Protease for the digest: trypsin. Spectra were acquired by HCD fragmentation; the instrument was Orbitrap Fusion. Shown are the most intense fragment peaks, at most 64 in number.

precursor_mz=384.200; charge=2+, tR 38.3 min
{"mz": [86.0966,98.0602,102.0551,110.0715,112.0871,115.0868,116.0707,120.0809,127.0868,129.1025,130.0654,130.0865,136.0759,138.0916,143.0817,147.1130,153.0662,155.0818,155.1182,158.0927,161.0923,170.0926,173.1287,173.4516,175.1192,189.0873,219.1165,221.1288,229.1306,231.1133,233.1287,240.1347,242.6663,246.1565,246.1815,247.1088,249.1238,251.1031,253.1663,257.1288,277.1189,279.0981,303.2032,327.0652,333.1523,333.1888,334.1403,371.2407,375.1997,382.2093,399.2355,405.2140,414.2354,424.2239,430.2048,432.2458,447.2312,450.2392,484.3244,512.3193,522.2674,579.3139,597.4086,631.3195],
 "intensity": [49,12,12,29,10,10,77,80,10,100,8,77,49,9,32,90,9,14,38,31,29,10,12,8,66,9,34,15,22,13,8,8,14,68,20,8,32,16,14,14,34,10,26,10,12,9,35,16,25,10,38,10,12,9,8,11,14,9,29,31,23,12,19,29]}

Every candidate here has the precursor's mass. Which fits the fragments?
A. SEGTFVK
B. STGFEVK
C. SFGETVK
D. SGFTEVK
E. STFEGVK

Option: E; peptide: STFEGVK. Match counts for b and y ions: 2 for A, 4 for B, 2 for C, 2 for D and 6 for E.

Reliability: 99%
Peak annotations: 129.1025 is y1-H2O | 147.1130 is y1 | 120.0809 is imm. F | 130.0865 is y1-NH3 | 334.1403 is internal FEG | 161.0923 is a2 | 303.2032 is y3 | 375.1997 is precursor-H2O^2+ | 246.1815 is y2 | 102.0551 is imm. E | 414.2354 is y4-H2O | 579.3139 is y5 | 432.2458 is y4 | 189.0873 is b2